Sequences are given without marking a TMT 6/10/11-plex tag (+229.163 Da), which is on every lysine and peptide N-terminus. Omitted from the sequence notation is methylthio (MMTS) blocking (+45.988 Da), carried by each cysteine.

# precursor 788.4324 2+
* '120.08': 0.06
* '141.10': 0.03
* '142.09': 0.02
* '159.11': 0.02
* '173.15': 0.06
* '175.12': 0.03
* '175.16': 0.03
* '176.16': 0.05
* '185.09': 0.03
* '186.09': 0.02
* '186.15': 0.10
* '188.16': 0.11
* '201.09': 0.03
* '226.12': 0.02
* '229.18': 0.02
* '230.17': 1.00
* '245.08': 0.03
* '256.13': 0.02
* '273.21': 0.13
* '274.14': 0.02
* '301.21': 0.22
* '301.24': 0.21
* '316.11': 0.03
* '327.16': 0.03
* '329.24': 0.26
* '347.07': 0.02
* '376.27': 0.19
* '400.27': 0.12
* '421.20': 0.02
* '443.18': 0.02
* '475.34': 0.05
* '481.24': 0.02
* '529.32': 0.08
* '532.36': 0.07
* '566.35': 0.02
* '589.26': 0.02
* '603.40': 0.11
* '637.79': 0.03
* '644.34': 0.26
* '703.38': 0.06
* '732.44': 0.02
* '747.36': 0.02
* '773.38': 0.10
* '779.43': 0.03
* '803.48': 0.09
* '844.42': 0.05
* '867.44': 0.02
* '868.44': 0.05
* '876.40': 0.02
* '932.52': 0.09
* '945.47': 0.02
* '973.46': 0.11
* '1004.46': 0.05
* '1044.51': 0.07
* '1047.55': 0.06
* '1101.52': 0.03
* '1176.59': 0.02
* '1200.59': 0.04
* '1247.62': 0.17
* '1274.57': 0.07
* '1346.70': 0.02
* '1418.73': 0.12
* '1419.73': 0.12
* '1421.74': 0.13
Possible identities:
- VAEDEAEAGVK: 99%
Modified residues: only the fixed ones | Elemental formula: C62[13C]8H116N14[15N]2O24 | Calculated monoisotopic mass: 1574.8557 Da | Precursor error: -3.5 ppm | Intensity explained: 65% | Bond coverage: 10 of 10 | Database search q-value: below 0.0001 | Source protein: Amino acid transporter heavy chain SLC3A2 (Slc3a2, Q794F9) | Position in protein: 43-53 | Organism: Rattus norvegicus
What each peak is:
* '120.08': 0.06 "?"
* '141.10': 0.03 "?"
* '142.09': 0.02 "?"
* '159.11': 0.02 "?"
* '173.15': 0.06 "?"
* '175.12': 0.03 "?"
* '175.16': 0.03 "?"
* '176.16': 0.05 "?"
* '185.09': 0.03 "?"
* '186.09': 0.02 "?"
* '186.15': 0.10 "?"
* '188.16': 0.11 "?"
* '201.09': 0.03 "AE internal"
* '226.12': 0.02 "?"
* '229.18': 0.02 "?"
* '230.17': 1.00 "cleaved tag"
* '245.08': 0.03 "ED internal"
* '256.13': 0.02 "?"
* '273.21': 0.13 "?"
* '274.14': 0.02 "?"
* '301.21': 0.22 "?"
* '301.24': 0.21 "a1"
* '316.11': 0.03 "AED internal"
* '327.16': 0.03 "?"
* '329.24': 0.26 "b1"
* '347.07': 0.02 "?"
* '376.27': 0.19 "y1"
* '400.27': 0.12 "b2"
* '421.20': 0.02 "?"
* '443.18': 0.02 "?"
* '475.34': 0.05 "y2"
* '481.24': 0.02 "?"
* '529.32': 0.08 "b3"
* '532.36': 0.07 "y3"
* '566.35': 0.02 "?"
* '589.26': 0.02 "?"
* '603.40': 0.11 "y4"
* '637.79': 0.03 "?"
* '644.34': 0.26 "b4"
* '703.38': 0.06 "?"
* '732.44': 0.02 "y5"
* '747.36': 0.02 "?"
* '773.38': 0.10 "b5"
* '779.43': 0.03 "precursor-H2O 2+"
* '803.48': 0.09 "y6"
* '844.42': 0.05 "b6"
* '867.44': 0.02 "?"
* '868.44': 0.05 "?"
* '876.40': 0.02 "?"
* '932.52': 0.09 "y7"
* '945.47': 0.02 "a7"
* '973.46': 0.11 "b7"
* '1004.46': 0.05 "?"
* '1044.51': 0.07 "b8"
* '1047.55': 0.06 "y8"
* '1101.52': 0.03 "b9"
* '1176.59': 0.02 "y9"
* '1200.59': 0.04 "b10"
* '1247.62': 0.17 "y10"
* '1274.57': 0.07 "?"
* '1346.70': 0.02 "?"
* '1418.73': 0.12 "?"
* '1419.73': 0.12 "?"
* '1421.74': 0.13 "?"

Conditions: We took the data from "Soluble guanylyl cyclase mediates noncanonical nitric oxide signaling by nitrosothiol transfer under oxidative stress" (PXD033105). The study's record names Mus musculus and Rattus norvegicus. The proteins underwent trypsin digestion. Spectra from Q Exactive HF.